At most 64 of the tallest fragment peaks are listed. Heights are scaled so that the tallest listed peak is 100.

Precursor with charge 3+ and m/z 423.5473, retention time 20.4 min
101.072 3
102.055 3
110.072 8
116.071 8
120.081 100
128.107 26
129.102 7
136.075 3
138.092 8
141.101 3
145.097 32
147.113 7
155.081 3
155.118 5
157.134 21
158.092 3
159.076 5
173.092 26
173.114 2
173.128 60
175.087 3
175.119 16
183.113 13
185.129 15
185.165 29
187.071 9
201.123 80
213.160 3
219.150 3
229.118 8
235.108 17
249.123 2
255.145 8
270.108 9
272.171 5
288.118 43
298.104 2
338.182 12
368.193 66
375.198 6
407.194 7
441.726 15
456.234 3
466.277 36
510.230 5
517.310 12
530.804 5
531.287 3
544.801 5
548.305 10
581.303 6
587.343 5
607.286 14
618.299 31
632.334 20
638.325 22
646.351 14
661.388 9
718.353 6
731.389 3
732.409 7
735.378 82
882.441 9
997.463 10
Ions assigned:
147.113  y_1
466.277  y_3
581.303  y_4
638.325  y_5
735.378  y_6
368.193  y_6(2+)
882.441  y_7
441.726  y_7(2+)
201.123  b_2
129.102  y_1-18
718.353  y_6-17
183.113  b_2-18
173.128  a_2
145.097  int. TA-28
155.081  int. PG
159.076  int. AD-28
173.092  int. TA
187.071  int. AD
270.108  int. PGD
288.118  int. TAD
120.081  imm. F
136.075  imm. Y
Top hit: VTADFPGDYRK (99%)
Chemical formula: C57H85N15O18
Calculated monoisotopic mass: 1267.6197 Da
Error: +0.3 ppm
Cleavages seen: 7 of 10
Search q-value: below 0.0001
Protein match: Chemoreceptor McpA (mcpA, Q00986)
Residues: 322-332
Organism: Caulobacter vibrioides
Measured neutral mass: 1267.620 Da
Residues whose order the peaks leave open: V1-T2, A3-D4, Y9-R10

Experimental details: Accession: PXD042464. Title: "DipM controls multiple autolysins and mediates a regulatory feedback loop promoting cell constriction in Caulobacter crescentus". Sample organism: Caulobacter vibrioides. Conditions of this sample: strain: NA1000 derivative; material: cells; extract: anti-FLAG co-immunoprecipitation after formaldehyde crosslinking. The digestion used trypsin. Spectra were acquired by HCD fragmentation; the instrument was Q Exactive Plus.